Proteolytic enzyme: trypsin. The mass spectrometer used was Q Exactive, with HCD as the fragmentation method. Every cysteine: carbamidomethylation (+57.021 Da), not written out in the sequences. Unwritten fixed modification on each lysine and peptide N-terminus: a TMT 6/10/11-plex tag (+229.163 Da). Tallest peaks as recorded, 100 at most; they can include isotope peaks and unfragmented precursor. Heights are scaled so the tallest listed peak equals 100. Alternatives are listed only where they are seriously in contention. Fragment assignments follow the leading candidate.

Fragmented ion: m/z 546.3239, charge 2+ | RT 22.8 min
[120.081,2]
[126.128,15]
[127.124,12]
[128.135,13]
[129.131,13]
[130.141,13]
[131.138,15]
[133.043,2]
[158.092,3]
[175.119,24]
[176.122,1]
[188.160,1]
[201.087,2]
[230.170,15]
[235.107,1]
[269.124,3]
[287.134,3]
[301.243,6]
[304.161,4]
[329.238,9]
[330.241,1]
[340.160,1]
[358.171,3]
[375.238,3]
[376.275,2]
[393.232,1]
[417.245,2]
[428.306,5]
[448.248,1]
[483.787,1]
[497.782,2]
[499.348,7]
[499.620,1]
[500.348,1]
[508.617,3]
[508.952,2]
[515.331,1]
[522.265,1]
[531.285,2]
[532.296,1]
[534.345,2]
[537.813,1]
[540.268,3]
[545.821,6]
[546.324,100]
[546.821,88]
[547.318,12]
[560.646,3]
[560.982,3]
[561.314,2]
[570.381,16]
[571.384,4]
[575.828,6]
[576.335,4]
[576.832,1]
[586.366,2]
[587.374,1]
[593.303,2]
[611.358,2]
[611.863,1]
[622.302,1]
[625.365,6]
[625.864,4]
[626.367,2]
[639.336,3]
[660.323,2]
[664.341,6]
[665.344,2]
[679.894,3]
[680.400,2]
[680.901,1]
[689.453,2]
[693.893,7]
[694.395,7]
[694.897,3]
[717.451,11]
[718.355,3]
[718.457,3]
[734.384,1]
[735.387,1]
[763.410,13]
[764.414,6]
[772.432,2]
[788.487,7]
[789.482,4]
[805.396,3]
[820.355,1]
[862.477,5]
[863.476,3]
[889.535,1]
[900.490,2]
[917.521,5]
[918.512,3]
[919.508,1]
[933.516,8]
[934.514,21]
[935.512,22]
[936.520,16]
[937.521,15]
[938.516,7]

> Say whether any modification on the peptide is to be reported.
No modifications to list.

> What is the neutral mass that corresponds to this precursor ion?
1090.633 Da, where the mass equals 2 times (m/z − 1.00728).

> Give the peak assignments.
y1 +R: 175.12
y2 +E: 304.16
y4 +FA: 522.27
y5 +A: 593.30
y6 +A: 664.34
y7 +V: 763.41
b1 +V: 329.24
b2 +V: 428.31
b3 +A: 499.35
b4 +A: 570.38
b5 +F: 717.45
b6 +A: 788.49
b7 +E: 917.52
y1-17: 158.09
y2-17: 287.13
y3-17: 358.17
a1: 301.24
a5: 689.45
a7: 889.54
parent-17^2: 537.81
parent^2: 546.32
imm(F): 120.08
cleaved tag: 230.17
reporter: 126.13
reporter: 127.12
reporter: 128.14
reporter: 129.13
reporter: 130.14
reporter: 131.14
y1 isotope: 176.12
b1 isotope: 330.24
b3 isotope: 500.35
parent^2 isotope: 546.82
parent^2 2nd isotope: 547.32
b4 isotope: 571.38
y6 isotope: 665.34
b5 isotope: 718.46
y7 isotope: 764.41

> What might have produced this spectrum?
1) VVAAFAER (99%)

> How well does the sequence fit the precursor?
Since the calculated m/z is 546.3242, the error works out to -0.5 ppm.

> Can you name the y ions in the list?
y1, y2, y4, y5, y6 and y7.

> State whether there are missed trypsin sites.
There are none.